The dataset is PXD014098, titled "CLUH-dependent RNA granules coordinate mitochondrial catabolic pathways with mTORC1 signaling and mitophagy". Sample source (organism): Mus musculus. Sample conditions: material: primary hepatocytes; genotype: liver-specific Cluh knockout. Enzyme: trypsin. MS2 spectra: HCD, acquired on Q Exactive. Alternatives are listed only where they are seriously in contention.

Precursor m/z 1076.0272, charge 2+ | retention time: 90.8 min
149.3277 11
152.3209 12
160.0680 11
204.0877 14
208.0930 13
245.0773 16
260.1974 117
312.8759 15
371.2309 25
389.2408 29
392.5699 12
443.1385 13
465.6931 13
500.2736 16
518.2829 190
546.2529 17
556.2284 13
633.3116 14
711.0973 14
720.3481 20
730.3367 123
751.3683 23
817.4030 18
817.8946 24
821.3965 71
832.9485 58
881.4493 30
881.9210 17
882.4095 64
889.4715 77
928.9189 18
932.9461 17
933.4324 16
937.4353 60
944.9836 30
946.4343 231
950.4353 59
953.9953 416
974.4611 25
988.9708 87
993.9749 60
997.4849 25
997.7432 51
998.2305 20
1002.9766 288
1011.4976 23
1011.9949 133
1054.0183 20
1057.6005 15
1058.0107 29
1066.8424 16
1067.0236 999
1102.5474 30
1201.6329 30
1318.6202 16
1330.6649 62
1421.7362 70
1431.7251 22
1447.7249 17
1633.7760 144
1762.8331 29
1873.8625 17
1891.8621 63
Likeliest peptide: EDESIRPFKVETSDEEIK 99%
Calculated mass: 2150.0379 Da; Intensity explained: 81%; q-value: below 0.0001
Annotation: 260.1974 [y(2)+], 389.2408 [y(3)+], 518.2829 [y(4)+], 633.3116 [y(5)+], 720.3481 [y(6)+], 821.3965 [y(7)+], 950.4353 [y(8)+], 1421.7362 [y(12)+], 889.4715 [y(15)++], 953.9953 [y(16)++], 1011.4976 [y(17)++], 245.0773 [b(2)+], 730.3367 [b(6)+], 974.4611 [b(8)+], 1102.5474 [b(9)+], 1201.6329 [b(10)+], 1330.6649 [b(11)+], 1431.7251 [b(12)+], 1633.7760 [b(14)+], 1762.8331 [b(15)+], 881.9210 [b(15)++], 1891.8621 [b(16)+], 946.4343 [b(16)++], 1002.9766 [b(17)++], 371.2309 [y(3)-H2O+], 500.2736 [y(4)-H2O+], 944.9836 [y(16)-H2O++], 443.1385 [b(4)-H2O+], 556.2284 [b(5)-H2O+], 751.3683 [b(13)-NH3++], 1873.8625 [b(16)-H2O+], 937.4353 [b(16)-H2O++], 993.9749 [b(17)-H2O++], 1067.0236 [prec-H2O++]